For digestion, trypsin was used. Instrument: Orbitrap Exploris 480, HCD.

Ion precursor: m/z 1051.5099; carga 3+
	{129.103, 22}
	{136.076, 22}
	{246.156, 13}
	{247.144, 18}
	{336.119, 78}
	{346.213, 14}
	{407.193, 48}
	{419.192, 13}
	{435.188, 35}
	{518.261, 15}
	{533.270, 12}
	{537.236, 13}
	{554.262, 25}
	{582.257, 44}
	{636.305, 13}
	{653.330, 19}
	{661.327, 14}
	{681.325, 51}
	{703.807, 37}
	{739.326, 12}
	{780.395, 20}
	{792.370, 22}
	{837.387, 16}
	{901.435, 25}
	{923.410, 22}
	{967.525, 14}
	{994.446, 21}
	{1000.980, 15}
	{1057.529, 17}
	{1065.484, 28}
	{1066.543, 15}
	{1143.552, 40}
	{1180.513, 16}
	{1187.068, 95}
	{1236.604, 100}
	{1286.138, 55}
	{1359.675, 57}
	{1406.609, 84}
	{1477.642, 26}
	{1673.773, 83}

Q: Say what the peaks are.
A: 136.076 (Imm-Y) | 246.156 (y2) | 247.144 (int(VF)) | 336.119 (b3) | 346.213 (int(VFV)) | 407.193 (a4) | 419.192 (int(GDVF)) | 435.188 (b4) | 533.270 (y5) | 554.262 (a5) | 582.257 (b5) | 653.330 (a6) | 661.327 (y6) | 681.325 (b6) | 703.807 (y13^2+) | 739.326 (y14^2+) | 780.395 (b7) | 792.370 (y7) | 837.387 (y16^2+) | 901.435 (y17^2+) | 923.410 (y8) | 994.446 (y9) | 1000.980 (y19^2+) | 1057.529 (y20^2+) | 1065.484 (y10) | 1143.552 (y22^2+) | 1180.513 (y11) | 1187.068 (y23^2+) | 1236.604 (y24^2+) | 1286.138 (y25^2+) | 1359.675 (y26^2+) | 1406.609 (y13) | 1477.642 (y14) | 1673.773 (y16)

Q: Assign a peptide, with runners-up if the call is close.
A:
  YGDVFVVSGDLAQKPVAPEDAAMMQSAEAR	0.99

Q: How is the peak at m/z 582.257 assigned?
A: The peak at m/z 582.257 belongs to b5, i.e. the first 5 residues (YGDVF), charge 1+.

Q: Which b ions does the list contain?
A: b3, b4, b5, b6 and b7.

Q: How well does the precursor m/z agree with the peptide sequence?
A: Calc. m/z 1051.5058, error +3.9 ppm.